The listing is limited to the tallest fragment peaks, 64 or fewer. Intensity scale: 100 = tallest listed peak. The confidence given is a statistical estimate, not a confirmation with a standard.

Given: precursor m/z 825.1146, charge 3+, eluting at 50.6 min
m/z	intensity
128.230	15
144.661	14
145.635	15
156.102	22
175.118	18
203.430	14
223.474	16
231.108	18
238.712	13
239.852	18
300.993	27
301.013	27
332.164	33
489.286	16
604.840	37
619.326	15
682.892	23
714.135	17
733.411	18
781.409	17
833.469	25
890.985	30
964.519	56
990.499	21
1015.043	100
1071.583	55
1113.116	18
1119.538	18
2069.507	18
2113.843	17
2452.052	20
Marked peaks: 175.118 is y1 | 604.840 is y13^2 | 682.892 is y14^2 | 733.411 is y15^2 | 833.469 is y16^2 | 890.985 is y17^2 | 964.519 is y18^2 | 1015.043 is y19^2 | 1071.583 is y20^2 | 332.164 is b3 | 990.499 is b8-H2O
First choice: IAM[Oxidation]LTFDK[Lactyl]TRPPVAAGATGLAQR, 0.40 or none of these, 0.60
Observed mass: 2472.322 Da

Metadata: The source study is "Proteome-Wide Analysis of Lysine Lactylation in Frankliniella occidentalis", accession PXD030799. organism=Frankliniella sp. BIOUG14947-G11. Sample details: material: whole insect; extract: anti-lactyllysine immunoaffinity enrichment. Enzyme: trypsin. For these measurements the instrument was Q Exactive HF and fragmentation was done by HCD.